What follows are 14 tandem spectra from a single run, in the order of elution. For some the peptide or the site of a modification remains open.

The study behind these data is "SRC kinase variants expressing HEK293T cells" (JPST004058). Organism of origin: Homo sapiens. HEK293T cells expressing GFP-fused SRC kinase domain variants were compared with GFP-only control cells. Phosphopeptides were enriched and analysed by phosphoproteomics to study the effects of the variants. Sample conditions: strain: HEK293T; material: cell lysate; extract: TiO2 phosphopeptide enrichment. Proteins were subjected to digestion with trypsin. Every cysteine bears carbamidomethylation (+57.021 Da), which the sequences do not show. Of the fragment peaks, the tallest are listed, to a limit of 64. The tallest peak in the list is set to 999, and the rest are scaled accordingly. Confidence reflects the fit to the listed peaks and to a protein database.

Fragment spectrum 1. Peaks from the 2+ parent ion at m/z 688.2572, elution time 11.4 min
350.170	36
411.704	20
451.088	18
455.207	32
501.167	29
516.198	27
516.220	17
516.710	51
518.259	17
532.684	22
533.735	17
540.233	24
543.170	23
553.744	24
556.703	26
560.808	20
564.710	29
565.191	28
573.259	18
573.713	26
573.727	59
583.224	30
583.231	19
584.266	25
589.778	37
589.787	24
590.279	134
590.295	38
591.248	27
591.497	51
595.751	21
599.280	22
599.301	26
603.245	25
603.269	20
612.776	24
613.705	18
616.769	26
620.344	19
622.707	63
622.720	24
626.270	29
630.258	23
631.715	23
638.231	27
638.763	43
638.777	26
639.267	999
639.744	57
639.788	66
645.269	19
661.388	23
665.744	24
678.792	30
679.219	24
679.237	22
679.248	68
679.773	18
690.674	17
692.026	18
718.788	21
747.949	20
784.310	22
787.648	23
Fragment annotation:
b8-H3PO4 2+	516.198
y4	543.170
b8 2+	565.191
b9-H3PO4 2+	573.713
b9-H2O 2+	613.705
b5-H3PO4	620.344
b9 2+	622.707
precursor-H3PO4 2+	639.267
precursor-H2O 2+	679.248
Plausible peptides:
* TRS(ph)HRDS(ph)EDI, weak, 45%
* T(ph)RSHRDS(ph)EDI, weak, 40%

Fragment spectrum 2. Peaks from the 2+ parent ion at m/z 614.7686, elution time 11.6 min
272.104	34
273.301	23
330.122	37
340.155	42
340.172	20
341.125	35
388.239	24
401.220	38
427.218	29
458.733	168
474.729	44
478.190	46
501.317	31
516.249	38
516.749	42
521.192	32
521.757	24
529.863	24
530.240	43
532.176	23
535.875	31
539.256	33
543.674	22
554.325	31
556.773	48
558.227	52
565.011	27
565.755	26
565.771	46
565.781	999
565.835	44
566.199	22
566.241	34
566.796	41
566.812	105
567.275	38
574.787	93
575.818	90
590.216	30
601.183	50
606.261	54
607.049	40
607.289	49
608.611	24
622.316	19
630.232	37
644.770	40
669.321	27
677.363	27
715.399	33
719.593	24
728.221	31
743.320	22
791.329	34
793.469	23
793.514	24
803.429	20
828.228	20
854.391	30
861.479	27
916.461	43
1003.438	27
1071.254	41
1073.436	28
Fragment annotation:
y3	388.239
y8-H3PO4 2+	401.220
y9-H3PO4 2+	458.733
y4	501.317
y10-H3PO4 2+	516.249
y10-H3PO4 2+ M+1	516.749
precursor-H3PO4 2+	565.781
precursor-NH3 2+	606.261
b7-H3PO4	630.232
b7	728.221
b8-H3PO4	743.320
y9-H3PO4	916.461
Plausible peptides:
* VDDSSGS(ph)IGRR, weak, 45%
* VDDS(ph)SGSIGRR, very weak, 35%
* VDDSS(ph)GSIGRR, very weak, 20%

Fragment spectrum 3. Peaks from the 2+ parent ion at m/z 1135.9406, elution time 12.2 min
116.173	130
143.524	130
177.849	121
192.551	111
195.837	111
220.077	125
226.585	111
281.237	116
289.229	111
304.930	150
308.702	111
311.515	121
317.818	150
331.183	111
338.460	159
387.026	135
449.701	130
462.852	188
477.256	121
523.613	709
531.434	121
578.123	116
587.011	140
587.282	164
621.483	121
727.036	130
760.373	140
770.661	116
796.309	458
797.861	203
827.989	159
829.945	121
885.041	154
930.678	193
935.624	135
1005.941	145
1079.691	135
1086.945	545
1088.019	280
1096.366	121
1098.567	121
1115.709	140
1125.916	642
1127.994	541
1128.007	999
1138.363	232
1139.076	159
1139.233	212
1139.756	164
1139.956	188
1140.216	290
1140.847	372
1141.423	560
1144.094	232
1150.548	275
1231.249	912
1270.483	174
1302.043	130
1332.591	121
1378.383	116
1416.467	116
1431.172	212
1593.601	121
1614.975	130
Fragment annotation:
b7	796.309
precursor-H3PO4 2+	1086.945
b12	1270.483
Plausible peptides:
* HLDGEEDGSSDQSQAS(ph)GTTGGR, very weak, 20%
* HLDGEEDGSSDQS(ph)QASGTTGGR, very weak, 15%
* HLDGEEDGSSDQSQASGTT(ph)GGR, very weak, 10%
* HLDGEEDGSSDQSQASGT(ph)TGGR, very weak, 10%

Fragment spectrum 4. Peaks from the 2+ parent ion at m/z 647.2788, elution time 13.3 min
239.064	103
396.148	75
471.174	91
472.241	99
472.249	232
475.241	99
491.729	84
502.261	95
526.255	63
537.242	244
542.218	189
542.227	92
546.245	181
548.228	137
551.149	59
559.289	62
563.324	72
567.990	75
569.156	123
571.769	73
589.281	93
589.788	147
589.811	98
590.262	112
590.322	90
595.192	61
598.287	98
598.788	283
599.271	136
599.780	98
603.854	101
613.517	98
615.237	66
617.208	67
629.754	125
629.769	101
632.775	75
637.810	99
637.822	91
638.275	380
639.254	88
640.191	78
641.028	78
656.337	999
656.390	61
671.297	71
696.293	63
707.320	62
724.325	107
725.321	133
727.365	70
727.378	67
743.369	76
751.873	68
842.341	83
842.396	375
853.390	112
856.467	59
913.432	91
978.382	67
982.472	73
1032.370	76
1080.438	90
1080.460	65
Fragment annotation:
y6	472.249
y11-H2O 2+	537.242
y11 2+	546.245
y7	559.289
precursor-H3PO4 2+	598.287
precursor-H2O 2+	638.275
b7-H3PO4	724.325
y10-H3PO4	856.467
Plausible peptides:
* SDHT(ph)LTSPGGGGK, weak, 50%
* SDHTLTS(ph)PGGGGK, very weak, 25%
* SDHTLT(ph)SPGGGGK, very weak, 10%
* S(ph)DHTLTSPGGGGK, very weak, 5%

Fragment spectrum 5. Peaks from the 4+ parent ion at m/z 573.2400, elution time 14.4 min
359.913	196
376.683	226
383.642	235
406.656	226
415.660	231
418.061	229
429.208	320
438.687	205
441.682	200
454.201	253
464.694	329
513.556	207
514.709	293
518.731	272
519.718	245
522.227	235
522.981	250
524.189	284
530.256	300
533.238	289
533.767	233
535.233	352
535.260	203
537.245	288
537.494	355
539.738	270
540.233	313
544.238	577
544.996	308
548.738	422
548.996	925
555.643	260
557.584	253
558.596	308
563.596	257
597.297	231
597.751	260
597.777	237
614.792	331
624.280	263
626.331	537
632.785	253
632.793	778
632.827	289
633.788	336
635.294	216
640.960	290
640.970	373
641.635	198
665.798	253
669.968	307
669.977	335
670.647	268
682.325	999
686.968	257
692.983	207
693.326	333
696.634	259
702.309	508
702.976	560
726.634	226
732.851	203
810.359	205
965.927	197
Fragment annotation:
b9-H3PO4 2+	464.694
precursor-H3PO4 4+	548.738
y17 3+	563.596
y13-NH3 2+	624.280
y5	626.331
y13 2+	632.793
y19 3+	640.960
y20 3+	669.977
y14 2+	682.325
y15 2+	732.851
Plausible peptides:
* DS(ph)STMSHTVAGGGSGDHSHQVR, very weak, 35%
* DSS(ph)TMSHTVAGGGSGDHSHQVR, very weak, 20%
* DSSTMS(ph)HTVAGGGSGDHSHQVR, very weak, 20%
* DSST(ph)MSHTVAGGGSGDHSHQVR, very weak, 15%

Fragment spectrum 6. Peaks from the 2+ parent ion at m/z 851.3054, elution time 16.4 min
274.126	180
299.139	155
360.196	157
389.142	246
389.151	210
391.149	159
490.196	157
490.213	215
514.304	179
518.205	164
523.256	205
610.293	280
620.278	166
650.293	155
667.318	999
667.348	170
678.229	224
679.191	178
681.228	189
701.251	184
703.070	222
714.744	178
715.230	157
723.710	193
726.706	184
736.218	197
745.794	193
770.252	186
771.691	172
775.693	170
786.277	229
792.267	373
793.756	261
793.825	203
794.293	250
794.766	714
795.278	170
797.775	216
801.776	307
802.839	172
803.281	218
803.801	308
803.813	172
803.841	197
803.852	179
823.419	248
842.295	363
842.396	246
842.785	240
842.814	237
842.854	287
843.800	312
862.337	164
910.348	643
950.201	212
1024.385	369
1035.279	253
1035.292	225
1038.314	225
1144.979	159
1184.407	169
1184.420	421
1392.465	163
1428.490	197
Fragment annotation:
b2	274.126
y3	360.196
b3	389.151
y4	523.256
y5	610.293
y6-NH3	650.293
y6	667.318
b5	678.229
y11 2+	714.744
b6	792.267
y12 2+	794.766
precursor-H2O 2+	842.295
precursor-NH3 2+	842.785
y7	910.348
y8	1024.385
b7	1035.292
y9	1184.420
y11	1428.490
Plausible peptides:
* ICDECNY(ph)GSYQGR, very strong, 99%
Precursor error: +0.1 ppm
Explained intensity: 39%

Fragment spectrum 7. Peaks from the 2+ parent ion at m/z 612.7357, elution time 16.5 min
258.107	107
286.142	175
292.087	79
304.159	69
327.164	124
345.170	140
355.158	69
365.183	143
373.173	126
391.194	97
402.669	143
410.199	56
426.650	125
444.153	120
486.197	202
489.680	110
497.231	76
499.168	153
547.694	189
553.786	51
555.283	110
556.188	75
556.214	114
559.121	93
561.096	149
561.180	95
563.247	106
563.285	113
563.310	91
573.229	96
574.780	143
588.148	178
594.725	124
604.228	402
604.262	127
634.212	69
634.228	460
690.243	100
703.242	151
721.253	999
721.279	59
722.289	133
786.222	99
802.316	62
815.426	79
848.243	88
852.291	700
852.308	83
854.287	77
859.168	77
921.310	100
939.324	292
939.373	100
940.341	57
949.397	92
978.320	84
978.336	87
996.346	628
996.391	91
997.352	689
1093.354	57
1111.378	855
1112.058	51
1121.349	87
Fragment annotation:
b3	286.142
y2	304.159
b4-H2O	355.158
b4	373.173
y3	391.194
y6 2+	426.650
b5-H2O	486.197
y8-H2O 2+	489.680
y9 2+	556.188
b6-H2O	573.229
precursor-NH3 2+	604.228
y4	634.228
y5-H2O	703.242
y5	721.253
y6	852.291
b8	921.310
y7	939.324
y8-H2O	978.336
y8	996.346
y8 M+1	997.352
y9-H2O	1093.354
y9	1111.378
Plausible peptides:
* LDGSMSY(ph)SER, very strong, 99%
Precursor error: +3.2 ppm
Explained intensity: 60%

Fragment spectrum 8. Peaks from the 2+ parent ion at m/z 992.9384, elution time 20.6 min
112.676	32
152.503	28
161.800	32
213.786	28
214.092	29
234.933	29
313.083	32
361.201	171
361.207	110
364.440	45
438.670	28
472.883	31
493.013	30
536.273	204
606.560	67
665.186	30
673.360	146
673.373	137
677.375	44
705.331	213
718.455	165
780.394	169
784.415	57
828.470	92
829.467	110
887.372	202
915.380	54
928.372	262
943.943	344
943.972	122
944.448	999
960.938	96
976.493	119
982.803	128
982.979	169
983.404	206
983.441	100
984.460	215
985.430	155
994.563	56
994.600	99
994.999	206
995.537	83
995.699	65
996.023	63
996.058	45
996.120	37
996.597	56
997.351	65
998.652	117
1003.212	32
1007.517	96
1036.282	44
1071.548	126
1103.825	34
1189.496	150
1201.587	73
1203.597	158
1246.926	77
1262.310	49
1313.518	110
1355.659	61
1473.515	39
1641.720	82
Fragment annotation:
y3	361.207
y9 2+	536.273
y7	828.470
precursor-H3PO4 2+	943.943
precursor-CH4SO 2+	960.938
y9	1071.548
b11	1313.518
y12-H3PO4	1355.659
b15-H3PO4	1641.720
Plausible peptides:
* VGM(ox)VETNS(ph)QDRPVDDVK, moderate, 75%
* VGM(ox)VET(ph)NSQDRPVDDVK, very weak, 15%

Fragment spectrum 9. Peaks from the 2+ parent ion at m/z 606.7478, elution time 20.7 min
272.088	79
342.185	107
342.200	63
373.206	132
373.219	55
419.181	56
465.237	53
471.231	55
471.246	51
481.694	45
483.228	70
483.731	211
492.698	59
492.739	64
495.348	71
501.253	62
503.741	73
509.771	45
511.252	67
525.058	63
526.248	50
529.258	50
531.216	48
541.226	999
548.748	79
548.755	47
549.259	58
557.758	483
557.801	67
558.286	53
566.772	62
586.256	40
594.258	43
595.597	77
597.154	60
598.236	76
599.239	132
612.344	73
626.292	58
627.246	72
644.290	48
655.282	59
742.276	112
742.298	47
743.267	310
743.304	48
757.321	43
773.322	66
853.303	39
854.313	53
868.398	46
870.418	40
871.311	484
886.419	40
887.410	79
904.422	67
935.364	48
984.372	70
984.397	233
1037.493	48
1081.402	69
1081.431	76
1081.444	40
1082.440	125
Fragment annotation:
b3	342.185
y3	373.206
b4	471.231
y8 2+	492.698
y5-H3PO4	529.258
y9 2+	541.226
precursor-H3PO4 2+	557.758
b5	586.256
precursor-NH3 2+	598.236
y5	627.246
y6-H3PO4	644.290
b6-H2O	655.282
y6	742.276
b7-H3PO4	742.298
y7-H3PO4	773.322
y7-H2O	853.303
y7	871.311
y8-H3PO4	886.419
y8	984.397
y9	1081.444
Plausible peptides:
* MPIEDSS(ph)PEK, moderate, 75%
* MPIEDS(ph)SPEK, very weak, 20%

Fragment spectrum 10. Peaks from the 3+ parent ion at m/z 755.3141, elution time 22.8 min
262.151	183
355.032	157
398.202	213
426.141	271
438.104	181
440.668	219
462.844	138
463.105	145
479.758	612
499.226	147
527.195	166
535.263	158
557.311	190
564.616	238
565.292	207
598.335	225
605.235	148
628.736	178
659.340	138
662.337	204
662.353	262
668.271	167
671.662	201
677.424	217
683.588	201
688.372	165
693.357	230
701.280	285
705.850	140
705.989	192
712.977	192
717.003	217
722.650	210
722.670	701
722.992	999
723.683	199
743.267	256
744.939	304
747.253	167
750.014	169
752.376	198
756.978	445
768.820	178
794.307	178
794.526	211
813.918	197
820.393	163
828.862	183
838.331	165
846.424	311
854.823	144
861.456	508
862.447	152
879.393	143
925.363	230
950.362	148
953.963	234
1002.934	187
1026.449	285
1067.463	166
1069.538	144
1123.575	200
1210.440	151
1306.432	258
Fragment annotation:
b3	426.141
y10 2+	479.758
b4	527.195
y7	693.357
precursor-H3PO4 3+	722.650
y17-H3PO4 2+	820.393
b15 2+	854.823
y9	861.456
b9-H3PO4	950.362
y11-H2O	1069.538
b11	1306.432
Plausible peptides:
* (ac)-MDHTEGS(ph)PAEEPPAHAPSPGK, strong, 90%
Precursor error: -2.1 ppm
Explained intensity: 19%

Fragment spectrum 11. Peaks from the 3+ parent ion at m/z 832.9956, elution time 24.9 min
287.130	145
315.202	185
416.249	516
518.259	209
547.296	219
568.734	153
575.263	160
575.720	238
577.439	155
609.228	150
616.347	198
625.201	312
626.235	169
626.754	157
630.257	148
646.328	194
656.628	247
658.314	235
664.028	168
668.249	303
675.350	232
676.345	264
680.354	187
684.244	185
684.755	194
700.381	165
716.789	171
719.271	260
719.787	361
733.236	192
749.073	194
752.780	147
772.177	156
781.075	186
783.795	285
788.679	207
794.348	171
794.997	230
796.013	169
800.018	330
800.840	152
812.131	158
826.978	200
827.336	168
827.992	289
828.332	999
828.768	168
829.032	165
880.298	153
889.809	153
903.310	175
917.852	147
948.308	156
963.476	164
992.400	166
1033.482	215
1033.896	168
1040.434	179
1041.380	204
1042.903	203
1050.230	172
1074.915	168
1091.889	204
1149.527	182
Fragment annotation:
y3	315.202
y4	416.249
y5	547.296
b10-H3PO4 2+	575.720
b11-H3PO4 2+	626.235
y6-NH3	658.314
y6	675.350
b13-H3PO4 2+	719.271
b14-H3PO4 2+	783.795
precursor-H2O 3+	826.978
precursor-NH3 3+	827.336
b16-NH3 2+	903.310
b7	948.308
b18-H3PO4 2+	992.400
y10	1033.482
b18 2+	1041.380
b19-H3PO4 2+	1042.903
b19 2+	1091.889
Plausible peptides:
* RAS(ph)WAS(ph)ENGETDAEGTQMTPAK, moderate, 75%
* RASWAS(ph)ENGET(ph)DAEGTQMTPAK, very weak, 5%
* RAS(ph)WASENGET(ph)DAEGTQMTPAK, very weak, 5%

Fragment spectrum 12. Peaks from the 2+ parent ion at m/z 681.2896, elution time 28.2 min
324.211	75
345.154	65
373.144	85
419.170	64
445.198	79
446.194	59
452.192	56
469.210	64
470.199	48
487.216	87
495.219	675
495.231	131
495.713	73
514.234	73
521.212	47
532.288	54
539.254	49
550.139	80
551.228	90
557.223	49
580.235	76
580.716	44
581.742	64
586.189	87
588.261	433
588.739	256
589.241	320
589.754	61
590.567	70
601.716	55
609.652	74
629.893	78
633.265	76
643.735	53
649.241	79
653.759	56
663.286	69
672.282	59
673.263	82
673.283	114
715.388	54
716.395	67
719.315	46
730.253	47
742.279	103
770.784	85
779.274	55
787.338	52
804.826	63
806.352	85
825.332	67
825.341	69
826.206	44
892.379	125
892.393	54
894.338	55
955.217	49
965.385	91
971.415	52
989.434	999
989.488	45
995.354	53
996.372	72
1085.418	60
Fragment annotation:
a3	345.154
b3	373.144
b4-H2O	452.192
b4	470.199
y9 2+	495.219
int(PSSAY(ph))	586.189
y10 2+	588.261
precursor-H2O 2+	672.282
y7-H2O	787.338
y8	892.379
y9-H2O	971.415
y9	989.434
Plausible peptides:
* EGWPSSAY(ph)GVTK, strong, 85%
Precursor error: -4.0 ppm
Explained intensity: 41%

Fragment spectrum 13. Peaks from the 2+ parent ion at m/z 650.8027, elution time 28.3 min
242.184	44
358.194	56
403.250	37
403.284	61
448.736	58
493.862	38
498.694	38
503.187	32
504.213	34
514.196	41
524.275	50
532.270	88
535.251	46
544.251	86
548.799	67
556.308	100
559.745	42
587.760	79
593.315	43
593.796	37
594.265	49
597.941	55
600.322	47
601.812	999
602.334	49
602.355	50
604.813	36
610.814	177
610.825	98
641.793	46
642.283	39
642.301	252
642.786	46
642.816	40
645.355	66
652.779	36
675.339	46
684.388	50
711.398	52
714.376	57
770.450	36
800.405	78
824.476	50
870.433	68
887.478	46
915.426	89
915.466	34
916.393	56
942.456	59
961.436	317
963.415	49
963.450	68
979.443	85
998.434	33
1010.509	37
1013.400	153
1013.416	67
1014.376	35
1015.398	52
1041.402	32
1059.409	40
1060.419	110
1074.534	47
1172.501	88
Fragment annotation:
b2	242.184
b8-NH3 2+	498.694
y4	532.270
precursor-H3PO4 2+	601.812
precursor-H2O 2+	641.793
precursor-NH3 2+	642.283
precursor-NH3 2+ M+1	642.786
y5	645.355
y6-H3PO4	714.376
b7-H3PO4	800.405
b8-H3PO4	915.426
y8-H3PO4	961.436
b8	1013.400
y8-H2O	1041.402
y8	1059.409
y9-H3PO4	1074.534
y9	1172.501
Plausible peptides:
* KLSCS(ph)LEDLR, strong, 95%
Precursor error: +1.1 ppm
Explained intensity: 45%

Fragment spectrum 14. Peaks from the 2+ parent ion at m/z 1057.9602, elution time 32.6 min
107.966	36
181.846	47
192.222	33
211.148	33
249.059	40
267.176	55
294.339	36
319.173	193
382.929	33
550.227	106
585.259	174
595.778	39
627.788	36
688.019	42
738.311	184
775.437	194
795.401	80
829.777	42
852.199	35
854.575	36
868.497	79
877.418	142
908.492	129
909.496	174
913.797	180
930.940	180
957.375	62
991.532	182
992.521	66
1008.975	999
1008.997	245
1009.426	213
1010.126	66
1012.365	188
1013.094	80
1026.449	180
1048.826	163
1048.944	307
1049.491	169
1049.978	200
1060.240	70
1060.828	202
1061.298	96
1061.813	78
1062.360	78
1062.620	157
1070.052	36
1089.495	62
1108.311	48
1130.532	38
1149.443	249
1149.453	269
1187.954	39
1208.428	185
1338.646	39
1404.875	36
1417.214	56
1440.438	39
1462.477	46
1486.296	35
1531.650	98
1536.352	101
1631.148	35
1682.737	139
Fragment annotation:
y3	319.173
b8	585.259
b10	795.401
b11	908.492
b12-H3PO4	991.532
precursor-H3PO4 2+	1008.975
precursor-H2O 2+	1048.944
b12	1089.495
Plausible peptides:
* SPSGGAAGPLLT(ph)PSQS(ph)LDGSR, very weak, 35%
* SPSGGAAGPLLT(ph)PS(ph)QSLDGSR, very weak, 20%
* S(ph)PSGGAAGPLLTPS(ph)QSLDGSR, very weak, 10%
* S(ph)PSGGAAGPLLTPSQS(ph)LDGSR, very weak, 10%